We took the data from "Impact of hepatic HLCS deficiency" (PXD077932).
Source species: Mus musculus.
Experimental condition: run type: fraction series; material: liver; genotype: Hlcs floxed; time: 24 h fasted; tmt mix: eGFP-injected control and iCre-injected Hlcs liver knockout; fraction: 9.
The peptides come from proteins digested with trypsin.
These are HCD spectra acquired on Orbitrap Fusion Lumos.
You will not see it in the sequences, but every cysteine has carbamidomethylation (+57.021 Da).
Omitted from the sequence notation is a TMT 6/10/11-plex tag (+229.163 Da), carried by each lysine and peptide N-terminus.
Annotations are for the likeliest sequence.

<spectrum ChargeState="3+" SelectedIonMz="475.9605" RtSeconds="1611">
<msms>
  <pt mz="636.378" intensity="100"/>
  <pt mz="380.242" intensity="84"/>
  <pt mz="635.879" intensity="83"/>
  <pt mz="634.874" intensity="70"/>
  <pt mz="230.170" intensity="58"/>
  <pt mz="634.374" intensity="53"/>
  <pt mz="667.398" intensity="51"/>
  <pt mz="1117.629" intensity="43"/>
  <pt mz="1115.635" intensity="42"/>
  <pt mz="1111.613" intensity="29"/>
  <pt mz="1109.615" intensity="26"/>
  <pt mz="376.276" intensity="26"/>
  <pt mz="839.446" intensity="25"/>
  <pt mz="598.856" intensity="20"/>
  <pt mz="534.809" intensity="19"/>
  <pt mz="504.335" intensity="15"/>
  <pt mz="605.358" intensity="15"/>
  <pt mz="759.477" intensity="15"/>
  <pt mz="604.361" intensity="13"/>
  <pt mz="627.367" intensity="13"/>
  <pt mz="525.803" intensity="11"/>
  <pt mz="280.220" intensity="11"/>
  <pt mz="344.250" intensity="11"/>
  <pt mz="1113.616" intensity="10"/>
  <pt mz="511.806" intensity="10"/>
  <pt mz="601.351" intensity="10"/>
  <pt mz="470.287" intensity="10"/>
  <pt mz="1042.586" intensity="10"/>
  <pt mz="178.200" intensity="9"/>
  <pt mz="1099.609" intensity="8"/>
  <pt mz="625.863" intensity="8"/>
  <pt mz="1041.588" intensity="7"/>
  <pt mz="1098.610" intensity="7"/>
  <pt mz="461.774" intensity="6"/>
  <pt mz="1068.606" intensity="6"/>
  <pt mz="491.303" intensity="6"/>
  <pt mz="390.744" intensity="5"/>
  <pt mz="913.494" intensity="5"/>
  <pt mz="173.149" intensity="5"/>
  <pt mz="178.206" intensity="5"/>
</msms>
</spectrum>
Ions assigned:
230.170,tag ion
376.276,y1
470.287,precursor-NH3³⁺
491.303,y2
525.803,b6²⁺
601.351,y4-H2O
839.446,y6
Putative IDs:
* KGYAGDK: 0.90
Mods: only the fixed ones; Formula: C56[13C]12H111N12[15N]3O17; Calculated mass: 1424.8596 Da; Precursor error: +0.0 ppm; Bonds covered: 3 of 6; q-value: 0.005; From protein: Laminin subunit alpha-1 (Lama1, P19137); Taxon: Mus musculus; Measured neutral mass: 1424.860 Da; Residues the ladder does not order: G2-G5